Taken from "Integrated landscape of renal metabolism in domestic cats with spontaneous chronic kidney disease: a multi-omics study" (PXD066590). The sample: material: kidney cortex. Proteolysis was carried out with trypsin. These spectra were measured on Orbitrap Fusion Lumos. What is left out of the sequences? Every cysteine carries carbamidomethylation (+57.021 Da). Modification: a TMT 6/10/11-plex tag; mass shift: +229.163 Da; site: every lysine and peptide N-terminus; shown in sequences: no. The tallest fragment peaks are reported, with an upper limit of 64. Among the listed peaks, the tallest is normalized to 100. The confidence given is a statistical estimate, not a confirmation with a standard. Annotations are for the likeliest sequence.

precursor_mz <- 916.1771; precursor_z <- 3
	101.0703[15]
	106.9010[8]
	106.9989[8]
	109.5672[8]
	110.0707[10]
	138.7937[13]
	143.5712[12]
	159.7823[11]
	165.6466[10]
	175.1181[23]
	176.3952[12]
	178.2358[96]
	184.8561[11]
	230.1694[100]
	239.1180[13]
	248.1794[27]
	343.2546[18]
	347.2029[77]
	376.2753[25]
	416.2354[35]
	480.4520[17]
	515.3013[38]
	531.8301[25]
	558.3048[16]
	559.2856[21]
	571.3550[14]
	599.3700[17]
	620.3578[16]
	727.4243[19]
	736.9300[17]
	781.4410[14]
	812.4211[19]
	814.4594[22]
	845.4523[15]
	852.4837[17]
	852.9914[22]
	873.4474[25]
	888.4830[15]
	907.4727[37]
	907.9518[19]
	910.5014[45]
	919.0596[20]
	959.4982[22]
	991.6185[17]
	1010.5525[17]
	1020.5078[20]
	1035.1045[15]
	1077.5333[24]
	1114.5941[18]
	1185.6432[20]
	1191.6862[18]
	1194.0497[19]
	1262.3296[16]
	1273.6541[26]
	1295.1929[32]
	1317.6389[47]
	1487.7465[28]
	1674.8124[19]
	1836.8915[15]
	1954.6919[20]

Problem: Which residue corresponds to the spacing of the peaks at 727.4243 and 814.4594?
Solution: Gap of 87.0351 observed, consistent with residue mass 87.0320 for serine (S).

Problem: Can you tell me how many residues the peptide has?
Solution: Length: 18 residues.

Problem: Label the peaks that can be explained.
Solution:
immonium Q	101.0703
tag ion	230.1694
b1	343.2546
y1	376.2753
y5++	531.8301
b3	599.3700
b4	727.4243
y9++	781.4410
b5	814.4594
y11++	852.4837
y11++ 13C	852.9914
precursor-NH3+++	910.5014
y4	991.6185
y14++	1010.5525
b8	1114.5941
b9	1185.6432
y6	1191.6862

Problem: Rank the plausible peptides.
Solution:
#1 LQQQSTQAAQELEAEKEK, probability 99%

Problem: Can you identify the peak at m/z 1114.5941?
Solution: That peak, m/z 1114.5941, is b8: the first 8 residues (LQQQSTQA), charge 1+.

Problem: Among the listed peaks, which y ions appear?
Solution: y1, y4, y5, y6, y9, y11 and y14.

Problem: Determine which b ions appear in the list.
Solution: b1, b3, b4, b5, b8 and b9.